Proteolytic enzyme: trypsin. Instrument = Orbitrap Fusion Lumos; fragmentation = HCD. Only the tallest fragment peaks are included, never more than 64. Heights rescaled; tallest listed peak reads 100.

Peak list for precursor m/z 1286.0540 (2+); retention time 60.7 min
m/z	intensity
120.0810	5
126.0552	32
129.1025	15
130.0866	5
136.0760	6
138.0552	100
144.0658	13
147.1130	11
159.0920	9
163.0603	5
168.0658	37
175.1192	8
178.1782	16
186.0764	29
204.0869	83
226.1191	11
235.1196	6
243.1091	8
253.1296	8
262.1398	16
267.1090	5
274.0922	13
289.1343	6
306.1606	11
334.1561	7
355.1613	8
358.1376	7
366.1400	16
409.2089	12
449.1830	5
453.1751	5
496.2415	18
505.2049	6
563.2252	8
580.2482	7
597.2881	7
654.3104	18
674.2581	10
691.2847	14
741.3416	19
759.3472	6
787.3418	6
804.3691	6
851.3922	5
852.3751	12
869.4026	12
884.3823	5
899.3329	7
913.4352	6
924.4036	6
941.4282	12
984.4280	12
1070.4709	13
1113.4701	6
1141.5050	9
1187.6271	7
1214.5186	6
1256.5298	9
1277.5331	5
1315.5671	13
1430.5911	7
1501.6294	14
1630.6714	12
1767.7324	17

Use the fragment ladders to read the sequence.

Precursor (2+) at m/z 1286.0540: neutral mass 2570.093 Da.

Reading from the C-terminal end, the y series starts at water plus a proton (19.018):
y1 147.1130: +128.0952 = K
y2 262.1398: +115.0268 = D
y3 409.2089: +147.0691 = F
y4 496.2415: +87.0326 = S
y5 597.2881: +101.0466 = T
y6 654.3104: +57.0223 = G
y7 741.3416: +87.0312 = S
y8 869.4026: +128.0610 = Q
y9 984.4280: +115.0254 = D
y10 1113.4701: +129.0421 = E
y11 1214.5186: +101.0485 = T
y12 1315.5671: +101.0485 = T
y13 1430.5911: +115.0240 = D
y14 1501.6294: +71.0383 = A
y15 1630.6714: +129.0420 = E
y16 1767.7324: +137.0610 = H
Gap between the last y ion and the whole peptide (MH+): 803.37 = a gap, left open

b fragments, read from the N-terminus, starting with one proton (1.007):
b2 334.1561: +333.1488 = a gap (could be F + W, in either order)
b3 449.1830: +115.0269 = D
b4 563.2252: +114.0422 = N
b5 691.2847: +128.0595 = Q
b6 804.3691: +113.0844 = L/I
b7 941.4282: +137.0591 = H
b8 1070.4709: +129.0427 = E
b9 1141.5050: +71.0341 = A
b10 1256.5298: +115.0248 = D

These singly charged ions give only part of the sequence: <gap 333.1488>DNQLHEADTTEDQSGTSFDK. Read L as L or I.

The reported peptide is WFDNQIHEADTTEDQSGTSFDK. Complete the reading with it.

333.1488 = WF (calculated 333.148)
Total: 2570.083 Da calculated, 2570.093 Da from the precursor.

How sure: 99%
What each peak is:
mz,ion
120.0810,Imm-F
129.1025,y(1)-H2O
130.0866,y(1)-NH3
147.1130,y(1)
159.0920,Imm-W
243.1091,NQ internal
262.1398,y(2)
267.1090,HE internal
306.1606,a(2)
334.1561,b(2)
358.1376,DNQ internal
409.2089,y(3)
449.1830,b(3)
453.1751,HEAD internal
496.2415,y(4)
505.2049,FDNQ internal
563.2252,b(4)
597.2881,y(5)
654.3104,y(6)
674.2581,b(5)-NH3
691.2847,b(5)
741.3416,y(7)
787.3418,b(6)-NH3
804.3691,b(6)
851.3922,y(8)-H2O
852.3751,y(8)-NH3
869.4026,y(8)
913.4352,a(7)
924.4036,b(7)-NH3
941.4282,b(7)
984.4280,y(9)
1070.4709,b(8)
1113.4701,y(10)
1141.5050,b(9)
1214.5186,y(11)
1256.5298,b(10)
1277.5331,p-NH3^2
1315.5671,y(12)
1430.5911,y(13)
1501.6294,y(14)
1630.6714,y(15)
1767.7324,y(16)